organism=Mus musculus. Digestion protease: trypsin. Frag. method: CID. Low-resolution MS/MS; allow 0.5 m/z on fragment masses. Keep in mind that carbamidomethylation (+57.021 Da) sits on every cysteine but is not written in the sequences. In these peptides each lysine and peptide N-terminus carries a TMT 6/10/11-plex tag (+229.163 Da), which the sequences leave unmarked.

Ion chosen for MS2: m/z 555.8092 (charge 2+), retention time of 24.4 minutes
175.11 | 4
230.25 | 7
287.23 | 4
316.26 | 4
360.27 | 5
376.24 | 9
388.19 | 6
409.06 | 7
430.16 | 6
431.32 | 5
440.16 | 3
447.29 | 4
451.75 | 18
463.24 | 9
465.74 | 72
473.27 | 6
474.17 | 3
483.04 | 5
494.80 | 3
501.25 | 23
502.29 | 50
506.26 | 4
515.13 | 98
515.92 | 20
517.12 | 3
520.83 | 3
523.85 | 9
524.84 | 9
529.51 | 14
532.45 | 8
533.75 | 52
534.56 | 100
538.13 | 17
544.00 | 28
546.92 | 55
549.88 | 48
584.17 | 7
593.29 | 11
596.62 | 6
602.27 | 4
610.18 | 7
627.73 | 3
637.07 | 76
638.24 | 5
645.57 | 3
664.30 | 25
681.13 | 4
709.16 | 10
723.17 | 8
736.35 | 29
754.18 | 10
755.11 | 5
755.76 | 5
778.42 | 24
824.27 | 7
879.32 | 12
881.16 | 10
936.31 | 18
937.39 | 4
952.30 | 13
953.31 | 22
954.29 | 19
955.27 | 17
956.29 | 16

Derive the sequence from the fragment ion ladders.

Precursor neutral mass is 1109.604 Da (m/z 555.8092, charge state 2+).

We read the y series from the C-terminus, starting from water plus a proton (19.018):
y1 175.11: +156.09 = R
y 447.29: +272.18 = a gap that this step does not resolve
y 610.18: +162.89 = Y
y 723.17: +112.99 = L/I
y 824.27: +101.10 = T
Delta mass, final y ion to intact peptide (MH+): 286.34 = G with the terminal +229.16

We read the b series from the N-terminus, starting from a proton (1.007):
b1 287.23: +286.22 = G with the terminal +229.16
b2 388.19: +100.96 = T
b3 501.25: +113.06 = L/I
b4 664.30: +163.05 = Y
b5 778.42: +114.12 = N
b6 879.32: +100.90 = T
b7 936.31: +56.99 = G
From the final b ion to the whole peptide (MH+ minus water): 156.29 = R

The spectrum is assigned to GTLYNTGR, calculated mass 1109.603 Da. Caveat: nothing in these steps tells L from I.

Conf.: high, 99%
Identified fragments: p-H2O++ (546.92), b4 (664.30), b5 (778.42), b3 (501.25), b7 (936.31), b6 (879.32), y5-NH3 (593.29), y6 (723.17), y7 (824.27), y5 (610.18), b2 (388.19), a3 (473.27), y4-NH3 (430.16), a2 (360.27), b7 isotope (937.39), y1 (175.11), y4 (447.29), b1 (287.23)